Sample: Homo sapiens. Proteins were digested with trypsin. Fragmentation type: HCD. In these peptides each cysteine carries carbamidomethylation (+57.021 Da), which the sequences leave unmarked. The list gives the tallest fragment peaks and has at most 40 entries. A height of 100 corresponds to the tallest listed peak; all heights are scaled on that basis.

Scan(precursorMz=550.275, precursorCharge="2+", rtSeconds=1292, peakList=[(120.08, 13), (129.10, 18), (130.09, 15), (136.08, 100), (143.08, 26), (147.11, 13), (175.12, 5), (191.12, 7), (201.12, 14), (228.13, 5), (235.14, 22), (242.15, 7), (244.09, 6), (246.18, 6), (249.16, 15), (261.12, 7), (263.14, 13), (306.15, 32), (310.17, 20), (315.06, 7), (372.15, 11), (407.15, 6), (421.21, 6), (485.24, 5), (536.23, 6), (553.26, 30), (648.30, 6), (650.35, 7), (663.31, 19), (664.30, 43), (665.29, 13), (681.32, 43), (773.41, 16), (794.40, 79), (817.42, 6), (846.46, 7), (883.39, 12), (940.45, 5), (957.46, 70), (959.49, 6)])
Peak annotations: 147.11: y1 +K; 310.17: y2 +Y; 553.26: y4 +NE; 681.32: y5 +Q; 794.40: y6 +L; 957.46: y7 +Y; 143.08: b1 +[Carbamyl]-V; 306.15: b2 +Y; 129.10: y1-H2O; 130.09: y1-NH3; 421.21: y3-H2O; 536.23: y4-NH3; 663.31: y5-H2O; 664.30: y5-NH3; 940.45: y7-NH3; 242.15: internal-LQ; 244.09: internal-NE; 372.15: internal-QNE; 407.15: internal-NEY; 485.24: internal-LQNE; 136.08: imm Y
Possible sequences: {"[Carbamyl]-VYLQNEYK": "very strong, 99%"}
Intensity explained: 75%
Cleavages seen: 6 of 7
Source protein: Leucine-rich PPR motif-containing protein, mitochondrial (LRPPRC, P42704)
Residues the ladder does not order: N5-E6